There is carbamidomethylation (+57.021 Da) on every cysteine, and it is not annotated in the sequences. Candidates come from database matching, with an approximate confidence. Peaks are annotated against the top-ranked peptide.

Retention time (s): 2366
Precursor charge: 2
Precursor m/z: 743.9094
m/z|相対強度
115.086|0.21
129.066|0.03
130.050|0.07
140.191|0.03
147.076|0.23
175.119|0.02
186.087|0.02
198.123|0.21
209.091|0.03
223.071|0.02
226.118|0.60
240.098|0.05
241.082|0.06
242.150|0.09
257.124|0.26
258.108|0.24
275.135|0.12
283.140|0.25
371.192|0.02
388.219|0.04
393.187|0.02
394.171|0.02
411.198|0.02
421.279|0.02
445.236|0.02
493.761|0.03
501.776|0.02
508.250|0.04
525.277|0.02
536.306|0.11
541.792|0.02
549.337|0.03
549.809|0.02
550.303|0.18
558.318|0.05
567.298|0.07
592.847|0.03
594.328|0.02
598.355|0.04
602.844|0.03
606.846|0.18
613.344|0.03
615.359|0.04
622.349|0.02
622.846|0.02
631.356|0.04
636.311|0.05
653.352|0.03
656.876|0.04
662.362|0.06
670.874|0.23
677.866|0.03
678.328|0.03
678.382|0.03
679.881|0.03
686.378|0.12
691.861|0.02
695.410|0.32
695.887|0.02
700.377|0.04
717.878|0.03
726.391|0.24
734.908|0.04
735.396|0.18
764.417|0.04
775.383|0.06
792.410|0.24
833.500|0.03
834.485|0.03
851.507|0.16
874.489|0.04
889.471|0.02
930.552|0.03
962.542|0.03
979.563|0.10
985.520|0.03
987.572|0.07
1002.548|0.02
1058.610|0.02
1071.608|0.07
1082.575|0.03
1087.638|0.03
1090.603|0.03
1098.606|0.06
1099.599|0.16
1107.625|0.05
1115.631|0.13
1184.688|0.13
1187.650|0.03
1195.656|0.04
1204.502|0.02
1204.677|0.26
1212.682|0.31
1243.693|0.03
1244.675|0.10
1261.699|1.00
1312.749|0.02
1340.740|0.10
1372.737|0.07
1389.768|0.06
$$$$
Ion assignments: 1261.699 (y11), 226.118 (b2), 695.410 (y6), 1212.682 (b11), 1204.677 (y10), 257.124 (y2-H2O), 283.140 (b3), 792.410 (b7), 258.108 (y2-NH3), 147.076 (y1), 670.874 (b12++), 198.123 (a2), 606.846 (b11++), 550.303 (b10++), 735.396 (parent-NH3++), 851.507 (y7), 1099.599 (b10), 1184.688 (a11), 275.135 (y2), 1244.675 (y11-NH3), 1340.740 (b12), 979.563 (y8), 242.150 (internal-LQ), 130.050 (y1-NH3), 1071.608 (a10), 1372.737 (y12-NH3), 662.362 (b12-NH3++), 1389.768 (y12), 775.383 (b7-NH3), 1107.625 (y9), 636.311 (b6), 1195.656 (b11-NH3), 734.908 (parent-H2O++), 631.356 (y11++), 764.417 (a7), 598.355 (y5), 508.250 (b5), 388.219 (y3), 834.485 (y7-NH3), 602.844 (y10++), 493.761 (b9++), 1082.575 (b10-NH3), 129.066 (y1-H2O), 1187.650 (y10-NH3), 549.337 (internal-PPLLQ), 678.382 (y6-NH3), 1090.603 (y9-NH3), 962.542 (y8-NH3), 209.091 (b2-NH3), 541.792 (b10-NH3++), 371.192 (y3-NH3), 622.846 (y11-NH3++), 421.279 (internal-PPLL), 411.198 (internal-QGPQ), 594.328 (y10-NH3++), 889.471 (b8), 186.087 (internal-QG), 445.236 (b8++), 1312.749 (a12)
Call: PQGPQQRPPLLQQ
Reliability: 99%
Modified residues: none; Formula: C65H107N21O19; Calculated monoisotopic mass: 1485.8052 Da; Precursor mass error: -0.6 ppm; Explained intensity: 78%; Backbone bonds with an ion: 12 of 12; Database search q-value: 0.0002; Peptide ends: one end was not made by the enzyme; Order not shown by the fragments: none

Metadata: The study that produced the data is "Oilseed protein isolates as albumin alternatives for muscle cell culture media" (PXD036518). Sample details: organism: Brassica napus; material: rapeseed protein isolate; extract: alkaline extraction, acid precipitation, soluble at pH 7.2, ultrafiltration 3 kDa. Proteins were digested with trypsin. How were the spectra acquired? On Orbitrap Exploris 480, using HCD.